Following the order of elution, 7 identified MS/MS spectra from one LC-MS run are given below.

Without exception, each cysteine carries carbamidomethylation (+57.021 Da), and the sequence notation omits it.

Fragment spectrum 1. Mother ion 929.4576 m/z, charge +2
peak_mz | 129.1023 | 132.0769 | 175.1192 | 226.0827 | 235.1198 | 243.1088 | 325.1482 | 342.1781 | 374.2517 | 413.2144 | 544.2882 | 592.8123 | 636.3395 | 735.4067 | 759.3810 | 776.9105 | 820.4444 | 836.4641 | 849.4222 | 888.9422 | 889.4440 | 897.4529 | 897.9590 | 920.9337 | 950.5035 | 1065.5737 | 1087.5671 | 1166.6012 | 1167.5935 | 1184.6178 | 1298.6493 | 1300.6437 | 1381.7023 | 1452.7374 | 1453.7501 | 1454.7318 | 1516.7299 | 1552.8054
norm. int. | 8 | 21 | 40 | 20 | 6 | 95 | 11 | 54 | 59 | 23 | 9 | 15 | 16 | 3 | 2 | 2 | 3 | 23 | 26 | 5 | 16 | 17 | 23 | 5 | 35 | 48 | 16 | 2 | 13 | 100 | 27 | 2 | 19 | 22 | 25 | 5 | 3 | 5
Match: NQVAM[Oxidation]NPHNTVFDAKR
Certainty: secure
Other candidates: none close
Mods: oxidation on M5 | Molecular formula: C78H124N26O25S | Protein's organism: Leishmania mexicana
Ion assignments: 1184.6178 y10; 243.1088 b2; 374.2517 y3; 342.1781 b3; 175.1192 y1; 950.5035 y8; 1298.6493 y11; 1453.7501 y13-CH4SO iso1; 413.2144 b4; 836.4641 y7; 897.9590 prec-CH4SO(2+) iso1; 1452.7374 y13-CH4SO; 226.0827 b2-NH3; 1381.7023 y12-CH4SO; 897.4529 prec-CH4SO(2+); 1087.5671 y9; 636.3395 y5; 592.8123 y10(2+); 1167.5935 y10-NH3; 325.1482 b3-NH3; 544.2882 y9(2+); 235.1198 internal-PH; 920.9337 prec-NH3(2+); 735.4067 y6; 1516.7299 y13; 1166.6012 y10-H2O

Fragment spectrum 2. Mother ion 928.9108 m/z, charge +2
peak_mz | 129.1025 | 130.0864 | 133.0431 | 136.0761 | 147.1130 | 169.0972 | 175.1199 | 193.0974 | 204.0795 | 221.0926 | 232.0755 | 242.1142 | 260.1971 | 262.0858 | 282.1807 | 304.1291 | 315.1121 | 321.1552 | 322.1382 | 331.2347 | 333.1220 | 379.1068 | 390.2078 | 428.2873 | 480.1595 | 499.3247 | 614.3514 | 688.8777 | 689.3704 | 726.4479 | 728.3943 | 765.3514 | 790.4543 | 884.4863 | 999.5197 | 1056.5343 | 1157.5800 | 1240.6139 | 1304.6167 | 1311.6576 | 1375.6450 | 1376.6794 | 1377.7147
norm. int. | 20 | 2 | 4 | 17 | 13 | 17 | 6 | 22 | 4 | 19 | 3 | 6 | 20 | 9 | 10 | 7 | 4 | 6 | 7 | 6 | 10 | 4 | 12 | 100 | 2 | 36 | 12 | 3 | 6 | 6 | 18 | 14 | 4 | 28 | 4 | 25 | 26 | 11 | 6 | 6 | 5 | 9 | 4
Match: GYTCAM[Oxidation]TGDGVNDAPALK
Certainty: secure
Other candidates: none close
Mods: oxidation on M6 | Molecular formula: C76H121N21O29S2 | Protein's organism: Leishmania mexicana
Ion assignments: 428.2873 y4; 499.3247 y5; 884.4863 y9; 1157.5800 y12; 1056.5343 y11; 193.0974 a2; 129.1025 y1-H2O; 260.1971 y2; 221.0926 b2; 728.3943 y7; 136.0761 imm. Y; 169.0972 internal-AP; 147.1130 y1; 614.3514 y6; 1240.6139 y13-CH4SO; 282.1807 internal-PAL; 333.1220 internal-TCA; 262.0858 internal-TC; 304.1291 b3-H2O; 322.1382 b3; 1311.6576 y14-CH4SO; 331.2347 y3; 1304.6167 y13; 1375.6450 y14; 133.0431 imm. C(cam); 315.1121 internal-TCA-H2O; 204.0795 internal-CA-CO; 999.5197 y10; 232.0755 internal-CA; 130.0864 y1-NH3; 480.1595 internal-TCAM[Oxidation]

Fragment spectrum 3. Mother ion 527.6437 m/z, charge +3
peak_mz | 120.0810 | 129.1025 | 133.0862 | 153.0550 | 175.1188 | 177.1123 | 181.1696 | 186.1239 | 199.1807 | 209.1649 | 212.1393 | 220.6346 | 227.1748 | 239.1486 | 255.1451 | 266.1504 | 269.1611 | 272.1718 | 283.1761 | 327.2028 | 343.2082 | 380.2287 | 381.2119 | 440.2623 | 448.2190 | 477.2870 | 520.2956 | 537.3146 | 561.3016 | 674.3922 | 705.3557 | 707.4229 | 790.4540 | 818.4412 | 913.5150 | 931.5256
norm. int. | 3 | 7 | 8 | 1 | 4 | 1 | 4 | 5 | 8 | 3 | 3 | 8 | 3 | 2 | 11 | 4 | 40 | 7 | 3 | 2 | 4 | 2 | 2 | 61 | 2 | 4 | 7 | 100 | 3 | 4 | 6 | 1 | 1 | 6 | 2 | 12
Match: LLGKFDLSGIPPAPR
Certainty: secure
Other candidates: none close
Mods: none | Molecular formula: C74H121N19O19 | Protein's organism: Leishmania mexicana
Ion assignments: 537.3146 y5; 440.2623 y4; 269.1611 y5(2+); 931.5256 b9; 255.1451 y2-NH3; 199.1807 a2; 220.6346 y4(2+); 272.1718 y2; 186.1239 internal-GK; 343.2082 y3; 175.1188 y1; 266.1504 internal-PPA; 674.3922 b6; 120.0810 imm. F; 209.1649 b2-H2O; 227.1748 b2; 448.2190 internal-GKFD; 913.5150 b9-H2O; 707.4229 y7

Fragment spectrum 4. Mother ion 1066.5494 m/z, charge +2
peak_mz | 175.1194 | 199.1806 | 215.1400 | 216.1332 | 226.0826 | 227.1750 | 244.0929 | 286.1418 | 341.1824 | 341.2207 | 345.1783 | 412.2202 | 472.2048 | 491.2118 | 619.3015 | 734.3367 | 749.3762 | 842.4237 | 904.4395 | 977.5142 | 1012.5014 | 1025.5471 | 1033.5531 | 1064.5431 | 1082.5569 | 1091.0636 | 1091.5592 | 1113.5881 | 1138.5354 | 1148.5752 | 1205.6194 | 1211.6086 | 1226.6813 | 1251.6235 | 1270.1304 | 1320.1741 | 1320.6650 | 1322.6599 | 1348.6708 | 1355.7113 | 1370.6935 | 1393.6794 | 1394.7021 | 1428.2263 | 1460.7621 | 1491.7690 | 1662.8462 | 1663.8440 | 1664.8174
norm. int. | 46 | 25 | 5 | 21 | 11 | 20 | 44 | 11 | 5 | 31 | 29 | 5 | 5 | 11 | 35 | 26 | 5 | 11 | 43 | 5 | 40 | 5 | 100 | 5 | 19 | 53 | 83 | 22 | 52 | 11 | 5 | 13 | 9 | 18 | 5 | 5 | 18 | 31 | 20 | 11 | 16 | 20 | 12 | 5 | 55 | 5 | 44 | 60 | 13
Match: IINEPTAAAIAYGLDKGDDGK
Certainty: secure
Other candidates: none close
Mods: none | Molecular formula: C93H150N24O33 | Protein's organism: Leishmania mexicana
Ion assignments: 1663.8440 y17 iso1; 1138.5354 y11; 1662.8462 y17; 904.4395 y9; 619.3015 y6; 341.2207 b3; 1322.6599 y13; 734.3367 y7; 199.1806 a2; 227.1750 b2; 1393.6794 y14; 1251.6235 y12; 1211.6086 b12-NH3; 286.1418 internal-GLD; 491.2118 y5; 341.1824 internal-PTAA; 412.2202 internal-PTAAA; 977.5142 b10-NH3

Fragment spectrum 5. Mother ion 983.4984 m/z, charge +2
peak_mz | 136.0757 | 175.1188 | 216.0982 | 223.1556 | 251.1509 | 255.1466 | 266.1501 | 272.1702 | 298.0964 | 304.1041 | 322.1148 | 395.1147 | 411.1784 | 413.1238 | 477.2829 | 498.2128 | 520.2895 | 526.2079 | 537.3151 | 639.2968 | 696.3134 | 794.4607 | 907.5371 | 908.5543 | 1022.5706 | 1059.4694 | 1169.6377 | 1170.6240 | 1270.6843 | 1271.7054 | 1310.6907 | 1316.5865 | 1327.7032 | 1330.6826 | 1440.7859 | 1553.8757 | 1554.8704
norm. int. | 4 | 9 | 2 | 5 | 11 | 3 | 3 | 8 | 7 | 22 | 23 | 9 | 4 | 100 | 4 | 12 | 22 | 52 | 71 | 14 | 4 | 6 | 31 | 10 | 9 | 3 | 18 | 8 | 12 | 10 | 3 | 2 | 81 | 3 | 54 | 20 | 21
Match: DCHLLGTFDLSGIPPAPR
Certainty: secure
Other candidates: none close
Mods: only the fixed ones | Molecular formula: C87H136N24O26S
Ion assignments: 413.1238 b3; 1327.7032 y13; 537.3151 y5; 1440.7859 y14; 526.2079 b4; 907.5371 y9; 520.2895 y5-NH3; 1554.8704 y15 iso1; 1553.8757 y15; 1169.6377 y11; 639.2968 b5; 1270.6843 y12; 498.2128 a4; 251.1509 internal-HL; 395.1147 b3-H2O; 1022.5706 y10; 175.1188 y1; 272.1702 y2; 298.0964 internal-CH; 794.4607 y8; 223.1556 internal-HL-CO; 411.1784 internal-CHL; 696.3134 b6; 255.1466 y2-NH3; 266.1501 internal-PPA; 1059.4694 b9; 1310.6907 y13-NH3; 1316.5865 b12

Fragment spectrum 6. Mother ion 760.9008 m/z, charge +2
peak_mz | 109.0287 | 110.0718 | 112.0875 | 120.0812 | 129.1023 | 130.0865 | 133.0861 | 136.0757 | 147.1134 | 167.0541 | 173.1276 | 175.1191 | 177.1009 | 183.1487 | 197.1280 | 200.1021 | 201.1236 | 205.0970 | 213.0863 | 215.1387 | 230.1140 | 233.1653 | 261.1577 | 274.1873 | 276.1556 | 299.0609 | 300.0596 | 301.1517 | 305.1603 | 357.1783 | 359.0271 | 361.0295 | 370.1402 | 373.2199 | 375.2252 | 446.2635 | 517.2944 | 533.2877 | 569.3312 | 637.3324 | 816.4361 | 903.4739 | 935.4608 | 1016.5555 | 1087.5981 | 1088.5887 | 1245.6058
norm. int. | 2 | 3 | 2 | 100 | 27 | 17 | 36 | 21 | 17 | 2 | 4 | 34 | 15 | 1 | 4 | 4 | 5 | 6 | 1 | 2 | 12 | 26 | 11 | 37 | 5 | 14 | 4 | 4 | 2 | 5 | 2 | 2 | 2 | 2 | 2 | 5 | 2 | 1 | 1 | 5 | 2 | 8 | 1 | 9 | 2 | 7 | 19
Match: GFTQALSDALAAVEK
Certainty: secure
Other candidates: none close
Mods: none | Molecular formula: C67H109N17O23 | Protein's organism: Leishmania mexicana
Ion assignments: 120.0812 imm. F; 129.1023 y1-H2O; 147.1134 y1; 130.0865 y1-NH3; 177.1009 a2; 1016.5555 y10; 903.4739 y9; 205.0970 b2; 446.2635 y4; 276.1556 y2; 301.1517 internal-TQA; 517.2944 y5; 1087.5981 y11; 375.2252 y3; 816.4361 y8

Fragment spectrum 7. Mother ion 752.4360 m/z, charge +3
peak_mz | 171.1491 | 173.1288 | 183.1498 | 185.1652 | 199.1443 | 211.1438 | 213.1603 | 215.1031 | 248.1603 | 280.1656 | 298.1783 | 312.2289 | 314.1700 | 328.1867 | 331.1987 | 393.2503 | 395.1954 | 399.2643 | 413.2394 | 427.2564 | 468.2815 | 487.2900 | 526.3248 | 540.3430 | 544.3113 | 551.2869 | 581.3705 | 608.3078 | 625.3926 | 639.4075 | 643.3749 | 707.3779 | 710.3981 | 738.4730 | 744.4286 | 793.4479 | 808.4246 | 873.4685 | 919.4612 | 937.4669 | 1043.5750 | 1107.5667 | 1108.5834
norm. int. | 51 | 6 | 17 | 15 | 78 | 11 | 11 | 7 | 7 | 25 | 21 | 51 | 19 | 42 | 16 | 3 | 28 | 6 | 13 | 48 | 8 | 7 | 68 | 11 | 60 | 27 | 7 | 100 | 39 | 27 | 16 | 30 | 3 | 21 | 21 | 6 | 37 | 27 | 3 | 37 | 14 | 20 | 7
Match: VVLVDVIPLSLGIETVGGVM[Oxidation]TK
Certainty: secure
Other candidates: none close
Mods: oxidation on M20 | Molecular formula: C102H179N23O31S | Protein's organism: Leishmania mexicana
Ion assignments: 608.3078 y6; 199.1443 b2; 526.3248 b5; 544.3113 y6-CH4SO; 312.2289 b3; 171.1491 a2; 427.2564 internal-VLVD; 328.1867 internal-LVD; 625.3926 b6; 937.4669 y9; 808.4246 y8; 707.3779 y7; 395.1954 y3; 551.2869 y5; 873.4685 y9-CH4SO; 280.1656 internal-PLS-H2O; 744.4286 y8-CH4SO; 298.1783 internal-PLS; 738.4730 b7; 1107.5667 y11; 314.1700 internal-VDV; 183.1498 internal-IP-CO; 643.3749 y7-CH4SO; 331.1987 y3-CH4SO; 185.1652 internal-VL-CO; 1043.5750 y11-CH4SO; 413.2394 internal-LGIE; 211.1438 internal-IP; 213.1603 internal-VL; 468.2815 internal-PLSLG; 215.1031 internal-VD; 248.1603 y2; 581.3705 internal-PLSLGI; 487.2900 y5-CH4SO; 919.4612 y9-H2O

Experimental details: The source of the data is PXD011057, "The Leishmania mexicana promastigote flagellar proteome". The sample was obtained from Leishmania mexicana MHOM/GT/2001/U1103. The study defines the protein composition of the Leishmania mexicana promastigote flagellum. Promastigotes were deflagellated by calcium shock and mechanical shearing; isolated flagella and deflagellated cell bodies were each split into detergent-soluble and detergent-insoluble fractions, and the four fractions were compared by label-free spectral index quantitation (SINQ) to find proteins enriched in each. Experimental condition: run type: fraction series; time: promastigote stage; material: deflagellated cell bodies; extract: detergent-soluble (1% octylglucoside supernatant); fraction: gel slice 3. Enzyme used for proteolysis: trypsin. Instrument = Q Exactive.